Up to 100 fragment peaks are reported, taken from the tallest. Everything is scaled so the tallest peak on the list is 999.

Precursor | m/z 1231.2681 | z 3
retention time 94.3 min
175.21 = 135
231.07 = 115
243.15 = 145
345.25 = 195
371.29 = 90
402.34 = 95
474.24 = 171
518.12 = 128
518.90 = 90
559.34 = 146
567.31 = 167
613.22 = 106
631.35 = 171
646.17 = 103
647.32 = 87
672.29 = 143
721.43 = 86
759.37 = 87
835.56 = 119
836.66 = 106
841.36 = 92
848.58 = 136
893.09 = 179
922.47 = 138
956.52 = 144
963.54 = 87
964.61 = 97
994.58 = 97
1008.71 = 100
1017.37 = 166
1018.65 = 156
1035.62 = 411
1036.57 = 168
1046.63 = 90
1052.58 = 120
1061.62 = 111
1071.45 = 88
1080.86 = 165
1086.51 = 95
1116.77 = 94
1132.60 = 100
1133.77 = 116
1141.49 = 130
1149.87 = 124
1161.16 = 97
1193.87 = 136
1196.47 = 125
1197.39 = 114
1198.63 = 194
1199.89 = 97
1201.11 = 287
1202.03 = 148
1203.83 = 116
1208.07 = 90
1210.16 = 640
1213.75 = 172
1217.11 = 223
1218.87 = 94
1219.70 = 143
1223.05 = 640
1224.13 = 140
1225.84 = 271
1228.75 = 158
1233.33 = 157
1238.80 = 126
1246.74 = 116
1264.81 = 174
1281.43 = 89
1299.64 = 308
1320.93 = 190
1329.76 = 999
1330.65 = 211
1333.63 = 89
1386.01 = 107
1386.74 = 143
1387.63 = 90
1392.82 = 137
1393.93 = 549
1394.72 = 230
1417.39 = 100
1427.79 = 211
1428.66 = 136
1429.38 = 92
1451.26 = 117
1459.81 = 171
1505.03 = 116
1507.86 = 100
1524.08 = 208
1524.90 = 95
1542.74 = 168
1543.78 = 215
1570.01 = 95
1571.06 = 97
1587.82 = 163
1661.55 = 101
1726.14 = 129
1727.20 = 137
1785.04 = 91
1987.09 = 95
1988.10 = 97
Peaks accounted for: 175.21 y1 | 345.25 y3 | 371.29 b3 | 474.24 y4 | 835.56 y7 | 893.09 y15++ | 922.47 b7 | 964.61 y8 | 1035.62 b8 | 1036.57 b8 isotope | 1132.60 b9 | 1149.87 y20++ | 1228.75 y10 | 1299.64 y11 | 1386.01 y24++ | 1427.79 y12 | 1428.66 y12 isotope | 1429.38 b24++ | 1542.74 y13 | 1587.82 y27++ | 1661.55 y28++ | 1726.14 y29++
Best candidate: KIEFEQFLPMMQAISNNKDQATYEDFVEGLR
Estimated confidence: secure, 99%
Elemental formula: C164H251N41O52S2
Monoisotopic mass: 3690.7698 Da
Measured neutral mass: 3690.782 Da

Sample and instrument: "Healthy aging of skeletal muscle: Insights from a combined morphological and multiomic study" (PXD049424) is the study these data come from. The sample comes from Homo sapiens. Recorded for this sample: material: skeletal muscle biopsy; clinical group: healthy (no neuromuscular disorder); extract: whole tissue protein lysate, tryptic digest. Proteolysis: trypsin. Instrument = Orbitrap Fusion Lumos; fragmentation = HCD. Fragment tolerance: 0.5 m/z.